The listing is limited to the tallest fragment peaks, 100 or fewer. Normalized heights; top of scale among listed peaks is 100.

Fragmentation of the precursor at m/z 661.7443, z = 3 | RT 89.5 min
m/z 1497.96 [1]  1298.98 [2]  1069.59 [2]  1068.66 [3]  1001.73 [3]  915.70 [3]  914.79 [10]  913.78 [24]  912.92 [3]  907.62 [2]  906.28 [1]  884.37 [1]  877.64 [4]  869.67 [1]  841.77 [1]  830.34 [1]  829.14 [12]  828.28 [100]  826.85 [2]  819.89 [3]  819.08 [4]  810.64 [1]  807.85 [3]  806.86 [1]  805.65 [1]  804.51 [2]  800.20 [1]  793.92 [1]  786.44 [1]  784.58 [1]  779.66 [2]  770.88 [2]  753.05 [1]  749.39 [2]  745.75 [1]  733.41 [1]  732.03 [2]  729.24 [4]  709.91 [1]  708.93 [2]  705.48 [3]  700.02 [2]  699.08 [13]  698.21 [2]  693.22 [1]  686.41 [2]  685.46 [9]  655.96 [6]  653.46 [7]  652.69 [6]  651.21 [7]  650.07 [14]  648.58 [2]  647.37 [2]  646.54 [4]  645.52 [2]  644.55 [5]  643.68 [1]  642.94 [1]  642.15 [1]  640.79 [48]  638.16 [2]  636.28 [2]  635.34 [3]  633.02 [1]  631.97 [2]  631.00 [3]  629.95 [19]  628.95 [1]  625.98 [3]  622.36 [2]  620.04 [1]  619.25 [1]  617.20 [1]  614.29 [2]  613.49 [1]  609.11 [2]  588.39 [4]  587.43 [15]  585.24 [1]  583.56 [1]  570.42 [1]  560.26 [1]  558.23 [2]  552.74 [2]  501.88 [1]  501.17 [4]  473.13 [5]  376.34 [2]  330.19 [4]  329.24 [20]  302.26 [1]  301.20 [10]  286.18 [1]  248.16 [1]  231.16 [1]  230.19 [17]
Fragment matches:
mz,ion
828.28,y12 2+
640.79,y8-H2O 2+
329.24,b1
587.43,y3
650.07,y8 2+
699.08,b10 2+
301.20,a1
685.46,b5 or y9 2+
655.96,prec-H2O 3+
588.39,y3 iso1
729.24,y10 2+
819.08,y12-H2O 2+
1001.73,y5
804.51,b12 2+
614.29,b4
376.34,y1
Sequences that fit:
- [TMT6plex]-VPTSAPSLGK[TMT6plex]PNK[TMT6plex] (99%)
Mods: a TMT 6/10/11-plex tag on the N-terminus, a TMT 6/10/11-plex tag on K10 and a TMT 6/10/11-plex tag on K13 | Elemental formula: C81[13C]12H158N19[15N]3O24 | Monoisotopic mass: 1982.2133 Da | Share of listed intensity explained: 51% | Bond coverage: 7 of 12 | Taxon: Homo sapiens | Stretches of unproven order: P2-T3, P6-L8, G9-K10, P11-N12

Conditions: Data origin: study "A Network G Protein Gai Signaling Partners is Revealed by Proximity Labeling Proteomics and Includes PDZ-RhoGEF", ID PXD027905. The origin of the sample is Homo sapiens. Proteolysis: trypsin. MS instrument: Orbitrap Fusion | fragmentation: CID. The fragment scans are low resolution (about ±0.5 m/z).